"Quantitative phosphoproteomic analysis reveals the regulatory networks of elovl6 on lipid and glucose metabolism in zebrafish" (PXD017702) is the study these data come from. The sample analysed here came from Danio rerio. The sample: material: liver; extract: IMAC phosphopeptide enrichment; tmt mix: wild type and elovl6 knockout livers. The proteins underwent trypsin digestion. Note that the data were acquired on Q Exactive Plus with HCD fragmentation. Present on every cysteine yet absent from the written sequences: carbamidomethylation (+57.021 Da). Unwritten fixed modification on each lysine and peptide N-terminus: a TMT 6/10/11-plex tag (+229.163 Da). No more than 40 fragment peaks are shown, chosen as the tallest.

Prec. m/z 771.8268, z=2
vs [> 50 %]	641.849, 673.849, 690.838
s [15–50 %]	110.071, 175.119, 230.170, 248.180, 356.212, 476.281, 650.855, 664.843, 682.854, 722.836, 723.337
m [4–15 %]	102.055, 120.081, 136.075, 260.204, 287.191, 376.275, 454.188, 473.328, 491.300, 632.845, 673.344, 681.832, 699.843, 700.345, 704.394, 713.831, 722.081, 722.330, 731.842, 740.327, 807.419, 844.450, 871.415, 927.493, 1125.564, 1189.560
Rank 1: GS(+79.97)M(+15.99)AS(+79.97)LDSTLR
Reliability: very strong, 99%
PTMs: phosphorylation on S2, oxidation on M3 and phosphorylation on S5
Molecular formula: C53[13C]4H102N15[15N]O27P2S
Theoretical neutral mass: 1541.6401 Da
Precursor mass error: -0.7 ppm
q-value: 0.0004
Source protein: Catenin delta-1 isoform X1 (ctnnd1, A0A8M9Q686)
Residues: 333-343
Protein's organism: Danio rerio
Measured neutral mass: 1541.639 Da
Order not shown by the fragments: M3-S5, L6-D7, S8-L10
Fragment matches:
* 175.119 = y1
* 230.170 = cleaved tag
* 287.191 = b1
* 356.212 = b2-H3PO4
* 454.188 = b2
* 476.281 = y4
* 704.394 = y6
* 722.836 = precursor-H3PO4 2+
* 723.337 = precursor-H3PO4 2+ isotope
* 844.450 = y8-H3PO4